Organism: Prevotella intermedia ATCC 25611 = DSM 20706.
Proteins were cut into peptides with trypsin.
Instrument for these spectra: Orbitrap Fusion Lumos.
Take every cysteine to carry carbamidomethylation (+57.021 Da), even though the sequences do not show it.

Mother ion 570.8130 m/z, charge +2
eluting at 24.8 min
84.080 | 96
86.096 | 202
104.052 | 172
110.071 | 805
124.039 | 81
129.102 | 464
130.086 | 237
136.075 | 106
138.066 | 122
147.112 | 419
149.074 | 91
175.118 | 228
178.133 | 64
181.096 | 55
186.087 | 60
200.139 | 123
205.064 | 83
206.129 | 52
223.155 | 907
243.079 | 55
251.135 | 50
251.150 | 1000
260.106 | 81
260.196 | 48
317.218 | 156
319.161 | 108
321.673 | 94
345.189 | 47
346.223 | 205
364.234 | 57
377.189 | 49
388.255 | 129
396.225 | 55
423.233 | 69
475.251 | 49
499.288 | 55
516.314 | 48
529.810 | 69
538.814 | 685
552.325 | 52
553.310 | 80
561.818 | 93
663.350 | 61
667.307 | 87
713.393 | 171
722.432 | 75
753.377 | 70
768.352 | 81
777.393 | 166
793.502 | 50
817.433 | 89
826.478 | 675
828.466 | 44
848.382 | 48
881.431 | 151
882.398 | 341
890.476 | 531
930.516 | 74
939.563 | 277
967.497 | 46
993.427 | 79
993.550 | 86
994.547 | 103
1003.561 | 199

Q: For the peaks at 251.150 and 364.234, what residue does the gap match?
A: The separation is 113.084, consistent with leucine or isoleucine (L/I) at residue mass 113.084.

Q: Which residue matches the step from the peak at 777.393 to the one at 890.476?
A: That is a gap of 113.083, so it matches leucine or isoleucine (L/I) (residue mass 113.084).

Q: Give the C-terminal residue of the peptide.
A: Lysine, symbol K.

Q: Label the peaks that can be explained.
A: 251.150 (b2), 223.155 (a2), 110.071 (immonium H), 538.814 (precursor-CH4SO++), 826.478 (y8-CH4SO), 890.476 (y8), 129.102 (y1-H2O), 147.112 (y1), 939.563 (y9-CH4SO), 130.086 (y1-NH3), 346.223 (b3-H2O), 86.096 (immonium L/I), 1003.561 (y9), 104.052 (immonium M), 713.393 (y7-CH4SO), 777.393 (y7), 317.218 (y3), 881.431 (b8), 388.255 (y4), 84.080 (immonium K-NH3), 817.433 (b8-CH4SO), 930.516 (b9-CH4SO), 753.377 (b6), 663.350 (y6), 364.234 (b3), 499.288 (y5-NH3), 377.189 (b6++), 260.196 (y2), 516.314 (y5)

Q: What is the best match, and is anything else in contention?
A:
1. HLLNM(ox)QAGLK (confidence 99%)
Probable second peptide in the scan: MQNTDEFTR (2+), giving 175.118 (y1), 260.106 (b2), 423.233 (y3), 667.307 (y5), 768.352 (y6), 882.398 (y7)